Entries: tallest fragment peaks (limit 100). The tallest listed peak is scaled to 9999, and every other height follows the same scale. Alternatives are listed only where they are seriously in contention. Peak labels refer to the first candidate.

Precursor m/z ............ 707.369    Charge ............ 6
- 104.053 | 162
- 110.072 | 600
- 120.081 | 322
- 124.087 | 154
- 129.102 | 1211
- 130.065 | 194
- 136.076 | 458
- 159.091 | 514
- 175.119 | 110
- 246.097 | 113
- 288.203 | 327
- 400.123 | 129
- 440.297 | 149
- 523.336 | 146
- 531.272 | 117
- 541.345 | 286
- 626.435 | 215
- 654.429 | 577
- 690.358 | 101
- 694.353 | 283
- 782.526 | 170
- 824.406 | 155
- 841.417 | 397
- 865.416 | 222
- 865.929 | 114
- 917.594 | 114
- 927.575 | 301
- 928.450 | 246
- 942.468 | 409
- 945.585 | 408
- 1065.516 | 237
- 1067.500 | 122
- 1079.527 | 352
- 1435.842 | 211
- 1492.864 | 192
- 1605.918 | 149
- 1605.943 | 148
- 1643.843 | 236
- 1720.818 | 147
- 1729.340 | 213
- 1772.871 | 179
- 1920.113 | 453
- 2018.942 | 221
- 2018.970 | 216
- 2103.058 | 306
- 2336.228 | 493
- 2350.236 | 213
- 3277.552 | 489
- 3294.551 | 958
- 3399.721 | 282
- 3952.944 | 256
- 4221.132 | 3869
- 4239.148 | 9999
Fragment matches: y1 175.119 | y2 288.203 | y5 694.353 | y6 841.417 | y7 942.468 | y8 1079.527 | y12 1643.843 | y13 1772.871 | y15 2018.942 | y16++ 1067.500 | y26 3294.551 | y27++ 1729.340 | b4 440.297 | b5 541.345 | b6 654.429 | b7 782.526 | b8 945.585 | b17 1920.113 | b20 2336.228 | y6-NH3 824.406 | y8-H2O++ 531.272 | y26-NH3 3277.552 | y27-NH3++ 1720.818 | b5-H2O 523.336 | b8-H2O 927.575 | a6 626.435 | a8 917.594 | precursor 4239.148 | imm(M) 104.053 | imm(H) 110.072 | imm(F) 120.081 | imm(Y) 136.076 | imm(W) 159.091
Suggested sequence: RGILTLKYPIEHGIITNWDDMEKIWHHTFYNELR, 99%
PTMs: none
Formula: C196H292N52O52S
Calculated mass: 4238.1524 Da
Intensity explained: 70%
Backbone bonds with an ion: 17 of 33
Precursor neutral mass: 4238.170 Da
Residues the ladder does not order: R1-L4, P9-N17, K23-H26, Y30-E32

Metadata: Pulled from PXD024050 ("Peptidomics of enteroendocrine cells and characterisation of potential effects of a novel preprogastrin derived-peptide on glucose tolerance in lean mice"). Sample source (organism): Mus musculus. Protein cleavage by trypsin. The mass spectrometer used for acquisition was Q Exactive.